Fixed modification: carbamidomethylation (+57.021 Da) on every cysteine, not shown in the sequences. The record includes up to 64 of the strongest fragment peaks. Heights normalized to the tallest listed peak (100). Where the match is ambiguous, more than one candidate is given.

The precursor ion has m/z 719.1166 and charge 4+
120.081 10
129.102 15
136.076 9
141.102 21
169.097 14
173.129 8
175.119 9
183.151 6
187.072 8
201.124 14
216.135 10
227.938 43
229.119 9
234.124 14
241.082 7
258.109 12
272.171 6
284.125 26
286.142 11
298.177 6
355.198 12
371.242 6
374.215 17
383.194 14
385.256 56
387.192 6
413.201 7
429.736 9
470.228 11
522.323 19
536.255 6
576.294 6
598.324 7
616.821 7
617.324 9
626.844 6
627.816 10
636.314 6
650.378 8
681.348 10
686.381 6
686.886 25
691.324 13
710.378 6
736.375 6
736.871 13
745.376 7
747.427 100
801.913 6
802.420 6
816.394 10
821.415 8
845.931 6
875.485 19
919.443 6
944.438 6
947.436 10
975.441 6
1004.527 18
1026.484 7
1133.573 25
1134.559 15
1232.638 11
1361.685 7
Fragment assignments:
mz,ion
175.119,y1 +R
385.256,y3 +PL
522.323,y4 +H
650.378,y5 +Q
747.427,y6 +P
374.215,y6^2
875.485,y7 +Q
1004.527,y8 +E
1133.573,y9 +E
1232.638,y10 +V
616.821,y10^2
1361.685,y11 +E
681.348,y11^2
745.376,y12^2 +Q
801.913,y13^2 +L
169.097,b2 +PA
284.125,b3 +D
383.194,b4 +V
470.228,b5 +S
598.324,b6 +K
816.394,b7 +W(diox)
536.255,b10^2 +TGP
636.314,b12^2 +LS
821.415,b15^2 +LQE
429.736,y7-NH3^2
736.375,y12-H2O^2
736.871,y12-NH3^2
627.816,b12-NH3^2
141.102,a2
355.198,a4
173.129,int LS-CO
187.072,int AD
201.124,int LS
216.135,int SK
229.119,int EV
258.109,int QE
286.142,int ADV
298.177,int PLS
617.324,y10^2 M+1
802.420,y13^2 M+1
Proposed peptides:
1. PADVSKW(diox)TGPLSLQEVEEQPQHPLR (highly likely)
Matched intensity: 70% | Backbone bonds with an ion: 19 of 24 | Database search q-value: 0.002

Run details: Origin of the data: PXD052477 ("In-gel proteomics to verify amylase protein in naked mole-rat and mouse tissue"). The study covers Mus musculus and Heterocephalus glaber. Conditions of this sample: extract: in-gel tryptic digest. The digesting enzyme was trypsin. Run on Orbitrap Exploris 480, fragmented with HCD.